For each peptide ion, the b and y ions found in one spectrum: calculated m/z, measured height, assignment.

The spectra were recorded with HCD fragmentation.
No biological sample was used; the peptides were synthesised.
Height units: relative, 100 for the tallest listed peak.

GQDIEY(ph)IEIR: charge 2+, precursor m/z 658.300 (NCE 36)
175.119	53	y_1
186.087	67	b_2
288.203	64	y_2
301.114	66	b_3
417.246	17	y_3
530.330	30	y_4
773.359	64	y_5
902.402	100	y_6
1015.486	55	y_7
1130.513	77	y_8

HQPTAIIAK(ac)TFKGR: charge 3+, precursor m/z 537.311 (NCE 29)
175.119	2	y_1
232.140	6	y_2
266.125	43	b_2
304.679	2	y_5(2+)
324.677	1	b_6(2+)
360.235	4	y_3
389.732	5	y_6(2+)
425.251	8	y_7(2+)
481.793	9	y_8(2+)
507.304	7	y_4
535.262	8	b_5
538.335	6	y_9(2+)
573.853	6	y_10(2+)
608.352	18	y_5
624.377	8	y_11(2+)
648.346	15	b_6
672.904	100	y_12(2+)
736.933	6	y_13(2+)
761.430	5	b_7
778.457	13	y_6
832.468	3	b_8
849.494	34	y_7
962.578	18	y_8
1075.662	4	y_9
1146.699	4	y_10
1247.747	2	y_11

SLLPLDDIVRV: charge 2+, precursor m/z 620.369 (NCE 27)
201.123	39	b_2
274.187	2	y_2
314.207	10	b_3
373.256	2	y_3
463.769	85	y_8(2+)
486.340	3	y_4
520.311	23	y_9(2+)
601.367	5	y_5
716.394	13	y_6
829.478	8	y_7
926.531	100	y_8
1039.615	8	y_9

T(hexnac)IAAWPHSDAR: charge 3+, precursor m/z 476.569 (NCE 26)
246.156	29	y_2
341.667	19	y_6(2+)
434.707	5	y_7(2+)
505.744	44	y_9(2+)
682.327	100	y_6
868.406	19	y_7
939.443	5	y_8
1010.480	33	y_9

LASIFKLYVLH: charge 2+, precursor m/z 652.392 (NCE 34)
156.077	100	y_1
185.128	24	b_2
269.161	26	y_2
272.160	27	b_3
368.229	9	y_3
385.245	3	b_4
386.739	2	y_6(2+)
460.274	7	y_7(2+)
516.816	3	y_8(2+)
531.293	11	y_4
532.313	6	b_5
560.332	12	y_9(2+)
595.850	10	y_10(2+)
644.377	12	y_5
660.408	4	b_6
772.472	11	y_6
773.492	10	b_7
919.540	17	y_7
936.555	6	b_8
1032.624	3	y_8
1035.624	7	b_9
1119.656	5	y_9
1148.708	3	b_10
1190.693	2	y_10

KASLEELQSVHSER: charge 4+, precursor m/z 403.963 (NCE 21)
175.119	8	y_1
200.139	11	b_2
264.630	15	y_4(2+)
265.153	4	b_5(2+)
281.475	3	y_7(3+)
287.171	18	b_3
314.164	8	y_5(2+)
319.170	16	y_8(3+)
329.674	3	b_6(2+)
357.680	57	y_6(2+)
386.216	1	b_7(2+)
391.194	18	y_3
400.255	88	b_4
405.198	2	y_10(3+)
421.709	84	y_7(2+)
478.251	100	y_8(2+)
528.253	28	y_4
529.298	45	b_5
542.773	80	y_9(2+)
607.294	11	y_10(2+)
627.321	10	y_5
658.341	60	b_6
714.353	27	y_6
771.425	4	b_7
842.411	7	y_7

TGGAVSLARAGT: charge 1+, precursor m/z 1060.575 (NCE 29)
287.135	17	b_4
386.203	17	b_5
404.225	13	y_4
473.235	12	b_6
586.320	17	b_7
588.346	8	y_6
657.357	15	b_8
813.458	58	b_9
884.495	13	b_10
902.505	11	y_10
959.527	100	y_11

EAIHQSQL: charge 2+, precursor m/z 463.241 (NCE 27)
132.102	100	y_1
201.087	18	b_2
260.160	8	y_2
333.664	7	b_6(2+)
397.693	5	b_7(2+)
451.230	22	b_4
579.289	24	b_5
612.310	12	y_5
666.321	57	b_6
725.394	13	y_6
794.379	57	b_7
796.431	7	y_7

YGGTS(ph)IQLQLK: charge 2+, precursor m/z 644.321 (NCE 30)
147.113	48	y_1
221.092	60	b_2
260.197	74	y_2
278.114	35	b_3
379.161	10	b_4
388.255	34	y_3
501.340	59	y_4
534.278	10	y_9(2+)
562.789	7	y_10(2+)
629.398	100	y_5
742.482	25	y_6
909.481	32	y_7
1067.550	16	y_9
1124.571	37	y_10

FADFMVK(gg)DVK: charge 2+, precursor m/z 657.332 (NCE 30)
147.113	27	y_1
219.113	50	b_2
246.181	21	y_2
334.140	77	b_3
361.208	16	y_3
481.208	8	b_4
490.765	9	y_7(2+)
548.279	6	y_8(2+)
583.797	7	y_9(2+)
603.346	50	y_4
702.414	64	y_5
833.455	75	y_6
980.523	45	y_7
1095.550	100	y_8
1166.587	22	y_9

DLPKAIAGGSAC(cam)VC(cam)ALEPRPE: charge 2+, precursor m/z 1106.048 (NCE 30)
229.118	6	b_2
245.113	5	y_2
326.171	4	b_3
454.266	5	b_4
498.267	64	y_4
525.303	46	b_5
627.310	15	y_5
638.387	26	b_6
709.424	11	b_7
740.394	6	y_6
766.446	2	b_8
811.431	8	y_7
823.467	1	b_9
910.499	1	b_10
943.467	4	y_18(2+)
971.461	13	y_8
981.536	2	b_11
983.995	5	b_19(2+)
991.993	100	y_19(2+)
1032.522	2	b_20(2+)
1048.535	18	y_20(2+)
1070.530	5	y_9
1141.567	1	b_12
1230.561	9	y_10
1240.635	2	b_13
1301.598	6	y_11
1388.630	5	y_12
1445.651	6	y_13
1502.673	15	y_14
1573.710	9	y_15
1686.794	1	y_16

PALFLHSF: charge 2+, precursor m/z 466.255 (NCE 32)
166.086	33	y_1
169.097	100	b_2
282.181	26	b_3
340.200	15	b_6(2+)
390.177	73	y_3
429.250	16	b_4
503.261	11	y_4
542.334	20	b_5
763.414	24	y_6
834.451	30	y_7